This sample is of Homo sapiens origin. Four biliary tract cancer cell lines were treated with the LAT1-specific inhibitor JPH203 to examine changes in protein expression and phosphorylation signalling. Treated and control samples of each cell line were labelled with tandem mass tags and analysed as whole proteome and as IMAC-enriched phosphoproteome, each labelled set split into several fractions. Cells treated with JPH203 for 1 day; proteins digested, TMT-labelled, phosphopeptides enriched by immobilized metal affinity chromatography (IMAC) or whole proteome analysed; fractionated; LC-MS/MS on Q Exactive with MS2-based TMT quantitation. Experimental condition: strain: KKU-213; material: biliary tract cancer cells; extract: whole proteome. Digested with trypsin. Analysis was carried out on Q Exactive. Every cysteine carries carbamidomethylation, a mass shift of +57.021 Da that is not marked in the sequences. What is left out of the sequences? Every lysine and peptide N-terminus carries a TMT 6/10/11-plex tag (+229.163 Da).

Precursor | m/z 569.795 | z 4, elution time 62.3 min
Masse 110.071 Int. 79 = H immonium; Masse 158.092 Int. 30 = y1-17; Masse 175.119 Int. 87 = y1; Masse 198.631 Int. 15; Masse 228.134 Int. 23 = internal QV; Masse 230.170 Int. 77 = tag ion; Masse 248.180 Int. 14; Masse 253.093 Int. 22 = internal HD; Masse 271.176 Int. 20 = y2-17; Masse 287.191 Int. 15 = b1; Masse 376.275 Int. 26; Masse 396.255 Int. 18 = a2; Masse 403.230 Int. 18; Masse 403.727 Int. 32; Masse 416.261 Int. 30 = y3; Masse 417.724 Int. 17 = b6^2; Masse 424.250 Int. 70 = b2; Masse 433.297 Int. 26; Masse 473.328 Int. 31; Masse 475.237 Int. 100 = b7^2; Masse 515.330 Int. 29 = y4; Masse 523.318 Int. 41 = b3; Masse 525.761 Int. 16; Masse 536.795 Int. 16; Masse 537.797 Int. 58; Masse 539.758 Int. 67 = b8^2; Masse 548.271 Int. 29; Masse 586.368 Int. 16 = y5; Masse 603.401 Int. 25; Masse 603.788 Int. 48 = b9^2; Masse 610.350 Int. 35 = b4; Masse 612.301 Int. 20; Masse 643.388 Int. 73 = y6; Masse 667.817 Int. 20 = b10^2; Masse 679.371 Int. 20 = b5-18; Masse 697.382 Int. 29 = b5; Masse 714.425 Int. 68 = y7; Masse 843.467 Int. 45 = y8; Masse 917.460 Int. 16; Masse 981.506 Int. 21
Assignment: GHVSSHDEQQVEAGAVQLR
Assignment confidence: almost certain, 99%
Theoretical neutral mass: 2275.1508 Da
Intensity explained: 75%
Bonds covered: 17 of 18
Observed mass: 2275.151 Da